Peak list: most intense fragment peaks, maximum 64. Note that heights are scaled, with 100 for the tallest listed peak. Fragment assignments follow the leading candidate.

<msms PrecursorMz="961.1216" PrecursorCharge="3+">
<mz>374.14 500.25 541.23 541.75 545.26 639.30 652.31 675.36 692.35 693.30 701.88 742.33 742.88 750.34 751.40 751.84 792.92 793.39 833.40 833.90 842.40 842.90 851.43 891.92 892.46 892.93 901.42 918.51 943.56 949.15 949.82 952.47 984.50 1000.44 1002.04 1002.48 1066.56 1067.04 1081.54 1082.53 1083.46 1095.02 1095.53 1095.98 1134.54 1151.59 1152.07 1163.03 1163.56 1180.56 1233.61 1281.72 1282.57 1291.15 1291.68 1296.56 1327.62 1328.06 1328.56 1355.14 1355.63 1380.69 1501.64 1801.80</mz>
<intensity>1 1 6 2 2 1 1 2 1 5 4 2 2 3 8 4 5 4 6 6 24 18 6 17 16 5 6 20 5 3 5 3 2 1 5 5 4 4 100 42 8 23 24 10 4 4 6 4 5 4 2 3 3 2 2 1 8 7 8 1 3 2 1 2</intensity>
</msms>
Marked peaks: nothing assigned
Shortlist: none found
Measured neutral mass: 2880.343 Da

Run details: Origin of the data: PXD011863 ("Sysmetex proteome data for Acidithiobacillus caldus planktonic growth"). Origin (species): Acidithiobacillus caldus. Conditions of this sample: material: planktonic cells. Proteolysis: trypsin. For these measurements the instrument was LTQ Orbitrap Elite. Fragment m/z values are accurate only to about 0.5.